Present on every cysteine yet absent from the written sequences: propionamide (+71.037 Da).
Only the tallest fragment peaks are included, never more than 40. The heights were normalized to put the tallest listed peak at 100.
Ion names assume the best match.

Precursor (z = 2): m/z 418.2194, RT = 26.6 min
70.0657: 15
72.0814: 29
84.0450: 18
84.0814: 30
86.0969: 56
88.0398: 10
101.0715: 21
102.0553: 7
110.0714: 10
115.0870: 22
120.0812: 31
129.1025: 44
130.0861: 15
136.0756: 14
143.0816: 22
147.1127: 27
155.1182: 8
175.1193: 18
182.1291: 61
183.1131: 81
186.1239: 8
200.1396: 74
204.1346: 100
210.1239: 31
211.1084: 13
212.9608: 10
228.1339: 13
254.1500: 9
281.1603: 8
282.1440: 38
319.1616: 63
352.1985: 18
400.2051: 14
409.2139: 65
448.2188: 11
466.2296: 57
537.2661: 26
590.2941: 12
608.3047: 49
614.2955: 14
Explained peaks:
72.0814: imm. V
84.0450: imm. Q-NH3
84.0814: imm. K-NH3
101.0715: a(1)
115.0870: int. AA-CO
120.0812: imm. F
129.1025: y(1)-H2O
130.0861: y(1)-NH3
143.0816: int. AA
147.1127: y(1)
186.1239: y(2)-H2O
200.1396: a(2)
204.1346: y(2)
210.1239: b(2)-H2O
211.1084: b(2)-NH3
228.1339: b(2)
281.1603: b(3)-H2O
282.1440: b(3)-NH3
319.1616: y(3)
352.1985: b(4)-H2O
409.2139: precursor-H2O 2+
448.2188: y(4)-H2O
466.2296: y(4)
537.2661: y(5)
608.3047: y(6)
614.2955: b(6)-H2O
Interpretation: QVAAFN(+0.98)GK (confidence 99%)
Monoisotopic mass: 834.4236 Da
Mass error: +0.8 ppm
Share of listed intensity explained: 72%
Cleavages seen: 6 of 7
Order not shown by the fragments: Q1-V2

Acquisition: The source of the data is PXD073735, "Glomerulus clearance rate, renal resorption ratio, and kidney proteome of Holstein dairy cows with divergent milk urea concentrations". Taxon: Bos taurus. The proteins underwent trypsin digestion. Spectrometer: Q Exactive HF.